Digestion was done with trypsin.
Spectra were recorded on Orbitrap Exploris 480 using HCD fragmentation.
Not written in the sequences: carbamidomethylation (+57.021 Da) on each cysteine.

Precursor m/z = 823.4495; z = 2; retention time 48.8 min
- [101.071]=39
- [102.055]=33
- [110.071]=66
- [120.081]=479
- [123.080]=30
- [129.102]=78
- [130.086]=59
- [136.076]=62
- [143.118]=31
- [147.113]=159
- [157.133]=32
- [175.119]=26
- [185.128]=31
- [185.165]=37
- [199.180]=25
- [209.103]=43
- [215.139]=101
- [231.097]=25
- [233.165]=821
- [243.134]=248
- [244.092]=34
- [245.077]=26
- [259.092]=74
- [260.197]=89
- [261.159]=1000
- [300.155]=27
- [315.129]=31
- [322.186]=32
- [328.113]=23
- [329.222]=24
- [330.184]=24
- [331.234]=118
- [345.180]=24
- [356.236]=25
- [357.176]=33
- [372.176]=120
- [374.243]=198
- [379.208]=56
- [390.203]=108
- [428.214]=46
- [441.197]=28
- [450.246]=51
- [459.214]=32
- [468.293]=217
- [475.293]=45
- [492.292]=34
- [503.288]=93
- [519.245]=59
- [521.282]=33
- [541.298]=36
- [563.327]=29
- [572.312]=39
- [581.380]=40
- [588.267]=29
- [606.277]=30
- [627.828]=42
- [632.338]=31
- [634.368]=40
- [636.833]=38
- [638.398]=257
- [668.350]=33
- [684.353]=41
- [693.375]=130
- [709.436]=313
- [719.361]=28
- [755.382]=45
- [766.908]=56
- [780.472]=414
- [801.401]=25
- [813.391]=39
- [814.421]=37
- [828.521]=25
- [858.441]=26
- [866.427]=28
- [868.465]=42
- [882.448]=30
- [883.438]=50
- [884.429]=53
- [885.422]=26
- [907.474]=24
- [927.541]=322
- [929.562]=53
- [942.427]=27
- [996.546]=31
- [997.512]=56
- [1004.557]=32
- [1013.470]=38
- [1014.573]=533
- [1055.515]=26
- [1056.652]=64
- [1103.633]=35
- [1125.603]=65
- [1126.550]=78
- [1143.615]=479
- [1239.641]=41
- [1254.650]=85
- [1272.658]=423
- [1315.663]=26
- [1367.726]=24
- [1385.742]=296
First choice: LFLEESFAAGLHALK
Match probability: 99%
Mods: none
Calculated monoisotopic mass: 1644.8875 Da
Precursor mass error: -1.9 ppm
Explained intensity: 81%
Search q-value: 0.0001
Observed mass: 1644.884 Da
Order taken from the database: none
Annotated peaks: 147.11 y1 | 260.20 y2 | 331.23 y3 | 468.29 y4 | 581.38 y5 | 638.40 y6 | 709.44 y7 | 780.47 y8 | 927.54 y9 | 1014.57 y10 | 1143.62 y11 | 572.31 y11++ | 1272.66 y12 | 636.83 y12++ | 1385.74 y13 | 693.38 y13++ | 766.91 y14++ | 261.16 b2 | 374.24 b3 | 503.29 b4 | 719.36 b6 | 866.43 b7 | 1315.66 b12 | 129.10 y1-H2O | 130.09 y1-NH3 | 1125.60 y11-H2O | 1254.65 y12-H2O | 627.83 y12-H2O++ | 1367.73 y13-H2O | 356.24 b3-H2O | 233.17 a2 | 475.29 a4 | 157.13 AL-CO internal | 185.13 AL internal | 209.10 HA internal | 215.14 LE-CO internal | 231.10 EE-CO internal | 243.13 LE internal | 259.09 EE internal | 322.19 LHA internal | 372.18 LEE internal | 379.21 AGLH internal | 390.20 FLE internal | 519.25 FLEE internal | 102.06 immonium E | 110.07 immonium H | 120.08 immonium F